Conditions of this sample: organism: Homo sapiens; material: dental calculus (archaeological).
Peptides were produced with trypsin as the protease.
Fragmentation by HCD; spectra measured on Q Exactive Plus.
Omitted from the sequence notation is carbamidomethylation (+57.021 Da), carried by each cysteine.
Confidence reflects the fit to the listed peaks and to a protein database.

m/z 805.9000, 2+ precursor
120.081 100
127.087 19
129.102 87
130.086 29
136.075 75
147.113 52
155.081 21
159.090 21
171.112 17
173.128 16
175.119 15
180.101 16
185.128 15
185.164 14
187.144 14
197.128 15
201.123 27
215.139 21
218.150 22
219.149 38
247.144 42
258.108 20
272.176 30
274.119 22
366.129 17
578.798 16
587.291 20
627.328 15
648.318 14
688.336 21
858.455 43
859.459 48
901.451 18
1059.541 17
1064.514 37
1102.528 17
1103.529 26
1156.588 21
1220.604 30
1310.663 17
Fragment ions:
175.119: y1
587.291: y4
688.336: y5
901.451: y7
1064.514: y8
1220.604: y10
274.119: b3-H2O
120.081: F immonium
136.075: Y immonium
159.090: W immonium
Proposed peptides:
#1 GSFVGVYNVTPQ(deam)WR (fairly high)
Mods: deamidation on Q12
Calculated monoisotopic mass: 1609.7889 Da
Mass error: -2.1 ppm
Bonds covered: 6 of 13
Residues the ladder does not order: G1-V4, G5-V6, N8-V9, P11-W13